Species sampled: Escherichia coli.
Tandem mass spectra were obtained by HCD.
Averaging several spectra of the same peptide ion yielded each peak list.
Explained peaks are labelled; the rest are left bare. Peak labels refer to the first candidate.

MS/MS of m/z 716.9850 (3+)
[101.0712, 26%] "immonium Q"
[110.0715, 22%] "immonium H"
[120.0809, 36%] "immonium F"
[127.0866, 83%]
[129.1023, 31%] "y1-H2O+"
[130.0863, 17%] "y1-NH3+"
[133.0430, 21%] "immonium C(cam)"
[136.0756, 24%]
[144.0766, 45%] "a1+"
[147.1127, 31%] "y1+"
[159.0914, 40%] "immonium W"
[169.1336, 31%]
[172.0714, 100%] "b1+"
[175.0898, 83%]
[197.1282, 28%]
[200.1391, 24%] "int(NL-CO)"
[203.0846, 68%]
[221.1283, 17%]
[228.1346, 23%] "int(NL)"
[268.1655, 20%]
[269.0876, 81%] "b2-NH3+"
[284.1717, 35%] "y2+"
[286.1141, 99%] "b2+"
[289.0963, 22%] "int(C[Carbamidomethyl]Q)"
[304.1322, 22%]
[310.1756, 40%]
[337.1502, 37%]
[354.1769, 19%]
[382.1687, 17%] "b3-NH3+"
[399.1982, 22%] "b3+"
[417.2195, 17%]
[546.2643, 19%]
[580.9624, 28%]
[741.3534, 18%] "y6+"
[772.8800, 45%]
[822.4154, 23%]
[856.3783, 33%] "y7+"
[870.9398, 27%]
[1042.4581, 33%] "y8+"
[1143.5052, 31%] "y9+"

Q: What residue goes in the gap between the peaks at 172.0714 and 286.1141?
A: The spacing of 114.0427 matches asparagine (N), whose residue mass is 114.0429.

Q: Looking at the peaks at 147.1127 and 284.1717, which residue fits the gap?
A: The observed gap, 137.0590, agrees with the residue mass of histidine (H), 137.0589.

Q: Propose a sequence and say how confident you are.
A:
- [Carbamyl]-QNLATFC[Carbamidomethyl]QTWDDENVHK (confidence 99%)

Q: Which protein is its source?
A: Glutamate decarboxylase alpha (gadA, P69908), residues 58 to 74; it is shared, with other genes numbering 1.